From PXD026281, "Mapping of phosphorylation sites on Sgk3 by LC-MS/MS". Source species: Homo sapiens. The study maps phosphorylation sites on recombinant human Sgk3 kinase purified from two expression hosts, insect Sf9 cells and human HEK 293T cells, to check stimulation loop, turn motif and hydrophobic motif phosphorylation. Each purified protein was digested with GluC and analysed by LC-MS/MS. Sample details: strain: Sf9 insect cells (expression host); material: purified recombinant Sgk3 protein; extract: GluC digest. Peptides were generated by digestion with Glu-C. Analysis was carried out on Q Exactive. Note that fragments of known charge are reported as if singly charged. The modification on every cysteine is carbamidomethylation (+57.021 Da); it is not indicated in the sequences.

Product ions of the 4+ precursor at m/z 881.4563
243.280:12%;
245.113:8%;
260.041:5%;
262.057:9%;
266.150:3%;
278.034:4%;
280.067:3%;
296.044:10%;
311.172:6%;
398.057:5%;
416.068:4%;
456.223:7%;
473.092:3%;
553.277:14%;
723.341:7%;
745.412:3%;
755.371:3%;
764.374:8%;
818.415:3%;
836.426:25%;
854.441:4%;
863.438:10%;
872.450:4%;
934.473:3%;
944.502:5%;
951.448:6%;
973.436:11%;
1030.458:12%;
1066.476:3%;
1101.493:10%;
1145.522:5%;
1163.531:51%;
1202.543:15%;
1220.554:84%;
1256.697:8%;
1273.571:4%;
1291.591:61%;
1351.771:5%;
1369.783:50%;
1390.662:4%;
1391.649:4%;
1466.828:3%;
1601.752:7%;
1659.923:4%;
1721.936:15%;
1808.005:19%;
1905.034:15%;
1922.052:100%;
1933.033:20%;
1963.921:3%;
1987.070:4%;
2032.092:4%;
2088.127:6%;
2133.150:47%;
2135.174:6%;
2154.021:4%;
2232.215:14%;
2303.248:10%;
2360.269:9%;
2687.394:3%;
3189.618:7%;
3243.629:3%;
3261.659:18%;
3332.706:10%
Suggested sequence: SLSWADLVQKKIPPPFNPNVAGPDDIRNFDTA - 90%
PTMs: none | Elemental formula: C160H244N42O48 | Error: +0.5 ppm | Explained intensity: 73% | Cleavages seen: 15 of 31 | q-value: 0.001 | Source protein: Serine/threonine-protein kinase Sgk3 (SGK3, Q96BR1) | Taxon: Homo sapiens | Measured neutral mass: 3521.796 Da | Order not shown by the fragments: S1-V8, Q9-K11, P14-F16, P18-N19, R27-D30, T31-A32
Assigned peaks:
y6+ 723.34
y7+ 836.43
y8+ 951.45
y9+ 1066.48
y10+ 1163.53
y11+ 1220.55
y12+ 1291.59
y13+ 1390.66
y15+ 1601.75
y20+ 2154.02
b8+ 872.45
b11+ 1256.70
b12+ 1369.78
b13+ 1466.83
b16+ 1808.01
b17+ 1922.05
b19+ 2133.15
b20+ 2232.22
b21+ 2303.25
b22+ 2360.27
b25+ 2687.39
b30+ 3332.71
y7-H2O+ 818.42
y10-H2O+ 1145.52
y11-H2O+ 1202.54
y12-H2O+ 1273.57
b4-H2O+ 456.22
b7-H2O+ 755.37
b8-H2O+ 854.44
b12-H2O+ 1351.77
b17-NH3+ 1905.03
int(PNV) 311.17
int(PPPFN) 553.28